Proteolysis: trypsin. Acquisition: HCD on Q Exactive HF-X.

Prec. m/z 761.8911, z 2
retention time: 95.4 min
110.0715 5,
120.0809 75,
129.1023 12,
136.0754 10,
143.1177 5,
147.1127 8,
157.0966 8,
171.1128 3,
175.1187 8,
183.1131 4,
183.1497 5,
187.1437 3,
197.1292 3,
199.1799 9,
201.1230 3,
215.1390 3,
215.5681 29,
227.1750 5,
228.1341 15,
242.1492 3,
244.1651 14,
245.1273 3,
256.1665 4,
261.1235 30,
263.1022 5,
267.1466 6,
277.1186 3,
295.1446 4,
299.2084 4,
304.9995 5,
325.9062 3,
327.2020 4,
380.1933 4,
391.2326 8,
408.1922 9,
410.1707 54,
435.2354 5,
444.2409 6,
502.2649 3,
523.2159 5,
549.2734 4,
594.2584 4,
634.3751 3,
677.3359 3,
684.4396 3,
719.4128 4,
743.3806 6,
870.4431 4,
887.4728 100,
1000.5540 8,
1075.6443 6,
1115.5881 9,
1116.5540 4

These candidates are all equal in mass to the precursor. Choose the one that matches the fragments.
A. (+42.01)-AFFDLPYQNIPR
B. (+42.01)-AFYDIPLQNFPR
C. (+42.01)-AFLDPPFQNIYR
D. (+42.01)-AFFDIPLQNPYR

Best fit: D

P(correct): 99%
Labelled peaks: y1 175.1187, y3 435.2354, y4 549.2734, y5 677.3359, y7 887.4728, y7^2+ 444.2409, y8 1000.5540, y9 1115.5881, b2 261.1235, b3 408.1922, b4 523.2159, y7-17 870.4431, a3 380.1933, int(LQ) 242.1492, int(FD) 263.1022, int(FF-28) 267.1466, int(FF) 295.1446, int(FFD) 410.1707, imm(F) 120.0809, imm(Y) 136.0754